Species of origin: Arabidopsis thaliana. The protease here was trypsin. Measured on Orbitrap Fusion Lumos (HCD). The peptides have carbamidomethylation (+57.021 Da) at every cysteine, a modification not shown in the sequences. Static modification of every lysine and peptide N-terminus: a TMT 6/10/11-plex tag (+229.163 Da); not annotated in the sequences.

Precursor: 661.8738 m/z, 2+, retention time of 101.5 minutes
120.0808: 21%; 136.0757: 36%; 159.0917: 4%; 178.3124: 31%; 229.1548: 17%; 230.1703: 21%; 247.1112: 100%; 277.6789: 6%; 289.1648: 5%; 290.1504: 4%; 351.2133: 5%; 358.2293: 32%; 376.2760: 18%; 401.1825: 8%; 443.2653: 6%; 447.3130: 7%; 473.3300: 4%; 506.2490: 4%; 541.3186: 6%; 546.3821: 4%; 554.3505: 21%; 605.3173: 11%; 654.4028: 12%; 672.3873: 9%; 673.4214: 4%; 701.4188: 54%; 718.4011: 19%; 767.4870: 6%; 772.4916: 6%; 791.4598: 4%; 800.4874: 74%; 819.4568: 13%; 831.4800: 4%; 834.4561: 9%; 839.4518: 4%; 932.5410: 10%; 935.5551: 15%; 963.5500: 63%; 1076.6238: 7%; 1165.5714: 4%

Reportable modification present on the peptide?
None.

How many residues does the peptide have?
9 residues long.

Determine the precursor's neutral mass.
The neutral mass is 1321.733 Da, from (m/z − 1.00728) × 2.

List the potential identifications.
QPVFVYIPM
Est. probability: 0.99

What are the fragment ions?
ion	m/z
immonium F	120.08
immonium Y	136.08
cleaved tag	230.17
y2	247.11
b1	358.23
internal PVFV	443.27
b3	554.35
a4	673.42
b4	701.42
a5	772.49
b5	800.49
a6	935.56
b6	963.55

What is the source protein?
Acetyl-CoA carboxylase 1 (ACC1, Q38970), residues 1990 to 1998; it is shared, with other genes numbering 8.

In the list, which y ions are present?
y2.